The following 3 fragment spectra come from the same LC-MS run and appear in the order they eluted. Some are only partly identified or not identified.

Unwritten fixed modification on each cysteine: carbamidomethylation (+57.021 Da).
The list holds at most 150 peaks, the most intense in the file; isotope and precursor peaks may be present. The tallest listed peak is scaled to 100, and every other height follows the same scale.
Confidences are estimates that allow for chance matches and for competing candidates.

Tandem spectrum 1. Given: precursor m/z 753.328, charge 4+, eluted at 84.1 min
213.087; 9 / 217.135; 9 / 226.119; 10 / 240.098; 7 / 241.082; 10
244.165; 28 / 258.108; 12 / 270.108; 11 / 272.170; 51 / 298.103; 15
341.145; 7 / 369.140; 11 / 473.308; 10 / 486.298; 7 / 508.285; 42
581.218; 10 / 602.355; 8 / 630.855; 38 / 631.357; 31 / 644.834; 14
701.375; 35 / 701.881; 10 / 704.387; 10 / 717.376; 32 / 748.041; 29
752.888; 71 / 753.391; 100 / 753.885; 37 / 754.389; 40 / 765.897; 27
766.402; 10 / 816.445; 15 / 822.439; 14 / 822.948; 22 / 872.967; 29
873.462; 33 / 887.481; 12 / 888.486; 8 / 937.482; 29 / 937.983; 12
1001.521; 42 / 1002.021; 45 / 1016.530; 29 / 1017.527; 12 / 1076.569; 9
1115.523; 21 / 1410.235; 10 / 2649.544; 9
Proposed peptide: none found

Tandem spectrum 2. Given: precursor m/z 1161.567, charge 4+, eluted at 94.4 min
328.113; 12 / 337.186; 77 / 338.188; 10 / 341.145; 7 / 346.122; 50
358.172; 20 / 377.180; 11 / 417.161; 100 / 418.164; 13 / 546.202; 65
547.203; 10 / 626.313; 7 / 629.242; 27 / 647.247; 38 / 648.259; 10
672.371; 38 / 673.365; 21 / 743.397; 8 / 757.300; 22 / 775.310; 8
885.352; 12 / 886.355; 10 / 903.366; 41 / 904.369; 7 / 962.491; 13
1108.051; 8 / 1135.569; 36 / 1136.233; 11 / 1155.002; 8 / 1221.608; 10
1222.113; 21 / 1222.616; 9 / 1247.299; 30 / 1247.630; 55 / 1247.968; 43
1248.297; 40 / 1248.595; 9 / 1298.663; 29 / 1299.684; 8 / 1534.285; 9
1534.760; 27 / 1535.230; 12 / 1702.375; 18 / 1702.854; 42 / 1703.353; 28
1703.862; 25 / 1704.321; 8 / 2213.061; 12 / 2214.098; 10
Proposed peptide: unidentified

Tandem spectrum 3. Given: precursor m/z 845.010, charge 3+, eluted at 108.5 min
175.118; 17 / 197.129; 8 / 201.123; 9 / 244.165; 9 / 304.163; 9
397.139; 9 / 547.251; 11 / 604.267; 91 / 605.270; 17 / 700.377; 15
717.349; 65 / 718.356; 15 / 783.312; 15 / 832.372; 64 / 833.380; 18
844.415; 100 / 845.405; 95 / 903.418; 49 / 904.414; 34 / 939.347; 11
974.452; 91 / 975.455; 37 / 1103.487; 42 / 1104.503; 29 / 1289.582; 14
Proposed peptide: unidentified

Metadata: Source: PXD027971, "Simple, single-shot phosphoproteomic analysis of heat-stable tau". Organisms in this study: Macaca mulatta and Rattus norvegicus. The study develops an antibody-free, single-shot LC-MS/MS method to profile phosphorylation across the whole heat-stable tau protein, first in young versus aged rat frontal cortex and then in rhesus macaque prefrontal cortex. Macaques of different ages, young (<18 years) and aged (>18 years), including an aged animal with known low tau phosphorylation, were analysed. Each sample was run as total lysate and after TiO2 phosphopeptide enrichment, using either DTT or TCEP reduction. Heat-stable (boiled, high salt, beta-mercaptoethanol) brain lysate; DTT or TCEP reduction, iodoacetamide alkylation, trypsin digestion, C18 desalting; total or TiO2-enriched phosphopeptides; nanoAcquity C18 140 min gradient, Q Exactive Plus, top-20 DDA HCD. Conditions of this sample: material: dorsolateral prefrontal cortex; time: 28.6 years of age; age group: aged; extract: heat-stable fraction, total lysate (unenriched). The protease used was trypsin.